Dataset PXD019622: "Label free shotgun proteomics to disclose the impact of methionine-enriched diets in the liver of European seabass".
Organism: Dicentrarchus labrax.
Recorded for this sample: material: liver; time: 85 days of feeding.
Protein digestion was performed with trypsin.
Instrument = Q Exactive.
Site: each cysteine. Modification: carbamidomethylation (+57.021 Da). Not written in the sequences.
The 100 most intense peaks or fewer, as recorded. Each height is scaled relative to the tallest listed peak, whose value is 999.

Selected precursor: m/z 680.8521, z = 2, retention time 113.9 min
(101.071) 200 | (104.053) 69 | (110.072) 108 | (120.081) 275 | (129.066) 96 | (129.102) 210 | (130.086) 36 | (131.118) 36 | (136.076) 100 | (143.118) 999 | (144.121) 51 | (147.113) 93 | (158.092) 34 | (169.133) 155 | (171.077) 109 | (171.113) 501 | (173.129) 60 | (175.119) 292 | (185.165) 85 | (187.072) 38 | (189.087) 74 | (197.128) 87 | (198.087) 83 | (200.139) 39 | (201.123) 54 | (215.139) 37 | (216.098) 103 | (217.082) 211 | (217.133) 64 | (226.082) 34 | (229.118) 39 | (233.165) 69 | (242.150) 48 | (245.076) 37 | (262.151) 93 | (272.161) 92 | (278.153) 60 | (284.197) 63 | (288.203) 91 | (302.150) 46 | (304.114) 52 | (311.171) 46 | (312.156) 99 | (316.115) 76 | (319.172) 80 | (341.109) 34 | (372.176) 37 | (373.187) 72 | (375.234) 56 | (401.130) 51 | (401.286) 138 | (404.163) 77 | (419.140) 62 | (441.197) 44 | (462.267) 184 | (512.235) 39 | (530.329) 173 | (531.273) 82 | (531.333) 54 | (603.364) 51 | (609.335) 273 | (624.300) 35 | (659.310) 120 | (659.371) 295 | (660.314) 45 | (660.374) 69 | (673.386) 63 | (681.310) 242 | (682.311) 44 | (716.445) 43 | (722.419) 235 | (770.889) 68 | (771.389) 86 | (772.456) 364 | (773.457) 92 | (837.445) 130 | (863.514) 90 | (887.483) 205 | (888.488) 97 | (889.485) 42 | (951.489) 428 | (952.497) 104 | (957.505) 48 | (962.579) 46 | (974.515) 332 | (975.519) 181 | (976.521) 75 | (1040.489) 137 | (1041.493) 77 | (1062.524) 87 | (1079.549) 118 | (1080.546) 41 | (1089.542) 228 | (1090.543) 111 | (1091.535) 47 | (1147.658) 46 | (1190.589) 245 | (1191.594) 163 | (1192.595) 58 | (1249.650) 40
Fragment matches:
m/z 143.118: a2
m/z 144.121: a2 13C
m/z 158.092: y1-NH3
m/z 171.113: b2
m/z 175.119: y1
m/z 272.161: b3
m/z 288.203: y2
m/z 304.114: internal TDS
m/z 372.176: internal LEE
m/z 401.286: y3
m/z 419.140: internal TDSD
m/z 530.329: y4
m/z 531.333: y4 13C
m/z 659.371: y5
m/z 660.374: y5 13C
m/z 772.456: y6
m/z 773.457: y6 13C
m/z 887.483: y7
m/z 888.488: y7 13C
m/z 889.485: y7 13C2
m/z 974.515: y8
m/z 975.519: y8 13C
m/z 976.521: y8 13C2
m/z 1089.542: y9
m/z 1090.543: y9 13C
m/z 1190.589: y10
m/z 1191.594: y10 13C
m/z 1192.595: y10 13C2
Top hit: GITDSDLEEILR
Probability: 99%
Calculated monoisotopic mass: 1359.6882 Da | Precursor mass error: +1.1 ppm | Explained intensity: 44% | Bonds covered: 10 of 11 | Species: Dicentrarchus labrax | Precursor neutral mass: 1359.690 Da | Order not shown by the fragments: G1-I2